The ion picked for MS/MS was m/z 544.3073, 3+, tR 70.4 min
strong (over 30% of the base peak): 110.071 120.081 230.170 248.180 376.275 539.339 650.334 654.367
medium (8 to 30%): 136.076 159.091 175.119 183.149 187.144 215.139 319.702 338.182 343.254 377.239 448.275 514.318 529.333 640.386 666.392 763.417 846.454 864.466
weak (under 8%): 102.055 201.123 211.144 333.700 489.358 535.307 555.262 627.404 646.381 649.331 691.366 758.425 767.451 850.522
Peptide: [+229.1629]-FASDITLDYK[+229.1629]
Estimated probability: 0.99
Runners-up: nothing close
Theoretical neutral mass: 1629.9020 Da
Precursor error: -1.2 ppm
Explained intensity: 61%
Precursor neutral mass: 1629.900 Da
Identified fragments:
- 376.275: y1 +K[+229.1629]
- 539.339: y2 +Y
- 654.367: y3 +D
- 767.451: y4 +L
- 377.239: b1 +[+229.1629]-F
- 448.275: b2 +A
- 535.307: b3 +S
- 650.334: b4 +D
- 763.417: b5 +I
- 864.466: b6 +T
- 846.454: b6-H2O
- 187.144: int IT-CO
- 215.139: int IT
- 120.081: imm(F)
- 136.076: imm(Y)
- 230.170: intact tag

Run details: The digesting enzyme was trypsin. Instrument: Q Exactive, HCD.